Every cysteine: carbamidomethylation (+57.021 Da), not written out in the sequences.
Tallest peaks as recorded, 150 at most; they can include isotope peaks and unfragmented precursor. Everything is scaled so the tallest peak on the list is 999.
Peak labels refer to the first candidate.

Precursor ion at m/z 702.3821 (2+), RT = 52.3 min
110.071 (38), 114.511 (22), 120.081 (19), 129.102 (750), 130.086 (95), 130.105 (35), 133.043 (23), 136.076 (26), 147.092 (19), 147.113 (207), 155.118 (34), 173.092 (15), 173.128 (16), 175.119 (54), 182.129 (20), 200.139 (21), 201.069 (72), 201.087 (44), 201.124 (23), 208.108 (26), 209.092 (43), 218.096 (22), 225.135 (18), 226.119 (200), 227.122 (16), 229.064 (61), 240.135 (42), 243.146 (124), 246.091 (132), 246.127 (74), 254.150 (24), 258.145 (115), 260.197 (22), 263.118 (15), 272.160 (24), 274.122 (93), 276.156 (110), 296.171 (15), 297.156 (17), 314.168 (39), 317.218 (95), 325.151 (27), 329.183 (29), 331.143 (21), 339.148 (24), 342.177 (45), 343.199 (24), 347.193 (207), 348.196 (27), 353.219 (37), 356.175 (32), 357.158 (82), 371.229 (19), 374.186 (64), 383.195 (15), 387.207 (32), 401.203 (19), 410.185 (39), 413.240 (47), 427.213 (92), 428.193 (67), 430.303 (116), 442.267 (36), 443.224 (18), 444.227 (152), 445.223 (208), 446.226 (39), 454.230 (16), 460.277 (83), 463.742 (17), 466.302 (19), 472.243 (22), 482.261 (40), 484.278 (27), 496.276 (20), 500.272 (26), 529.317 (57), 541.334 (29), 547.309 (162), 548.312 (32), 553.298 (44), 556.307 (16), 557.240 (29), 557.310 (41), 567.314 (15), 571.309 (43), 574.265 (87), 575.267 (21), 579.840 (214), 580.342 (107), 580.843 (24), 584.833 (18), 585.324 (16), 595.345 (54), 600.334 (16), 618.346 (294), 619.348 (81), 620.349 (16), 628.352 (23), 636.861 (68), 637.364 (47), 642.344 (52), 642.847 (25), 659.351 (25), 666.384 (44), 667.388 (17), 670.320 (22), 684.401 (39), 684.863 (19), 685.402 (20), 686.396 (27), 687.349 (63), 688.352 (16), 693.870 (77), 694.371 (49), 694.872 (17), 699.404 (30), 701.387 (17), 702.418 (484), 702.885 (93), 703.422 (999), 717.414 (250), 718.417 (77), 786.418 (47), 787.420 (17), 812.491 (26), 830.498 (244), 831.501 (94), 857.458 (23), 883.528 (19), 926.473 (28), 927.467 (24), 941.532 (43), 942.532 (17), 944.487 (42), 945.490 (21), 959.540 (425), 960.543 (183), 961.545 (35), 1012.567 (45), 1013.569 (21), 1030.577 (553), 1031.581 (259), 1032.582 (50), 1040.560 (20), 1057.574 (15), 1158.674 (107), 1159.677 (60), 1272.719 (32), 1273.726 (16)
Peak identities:
147.113  y1 +K
276.156  y2 +E
347.193  y3 +A
460.277  y4 +I
547.309  y5 +S
618.346  y6 +A
717.414  y7 +V
830.498  y8 +L
959.540  y9 +E
1030.577  y10 +A
1158.674  y11 +K
579.840  y11(2+)
1272.719  y12 +N
636.861  y12(2+)
246.091  b2 +MN
374.186  b3 +K
445.223  b4 +A
574.265  b5 +E
687.349  b6 +L
786.418  b7 +V
857.458  b8 +A
944.487  b9 +S
1057.574  b10 +I
129.102  y1-H2O
130.086  y1-NH3
258.145  y2-H2O
329.183  y3-H2O
442.267  y4-H2O
600.334  y6-H2O
699.404  y7-H2O
812.491  y8-H2O
941.532  y9-H2O
1012.567  y10-H2O
628.352  y12-NH3(2+)
229.064  b2-NH3
356.175  b3-H2O
357.158  b3-NH3
427.213  b4-H2O
428.193  b4-NH3
557.240  b5-NH3
670.320  b6-NH3
926.473  b9-H2O
463.742  b9-H2O(2+)
218.096  a2
659.351  a6
693.870  prec-NH3(2+)
173.092  int. AE-CO
173.128  int. SI-CO
200.139  int. KA
201.087  int. AE
201.124  int. SI
243.146  int. NK
254.150  int. ASI-H2O
272.160  int. ASI
343.199  int. ASIA
371.229  int. LVAS
401.203  int. SIAE
413.240  int. AELV
443.224  int. NKAE
130.105  y1-H2O+i
348.196  y3+i
446.226  b4+i
548.312  y5+i
575.267  b5+i
580.342  y11(2+)+i
580.843  y11(2+)+2i
619.348  y6+i
620.349  y6+2i
637.364  y12(2+)+i
688.352  b6+i
694.371  prec-NH3(2+)+i
694.872  prec-NH3(2+)+2i
718.417  y7+i
787.420  b7+i
831.501  y8+i
942.532  y9-H2O+i
945.490  b9+i
960.543  y9+i
961.545  y9+2i
1013.569  y10-H2O+i
1031.581  y10+i
1032.582  y10+2i
1159.677  y11+i
1273.726  y12+i
Possible identities:
1. MNKAELVASIAEK (99%)
PTMs: none; Molecular formula: C60H106N16O20S; Calculated monoisotopic mass: 1402.7490 Da; Share of listed intensity explained: 64%; Bonds covered: 12 of 12; Order taken from the database: none

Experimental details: For digestion, trypsin was used. For these measurements the instrument was Orbitrap Exploris 480 and fragmentation was done by HCD.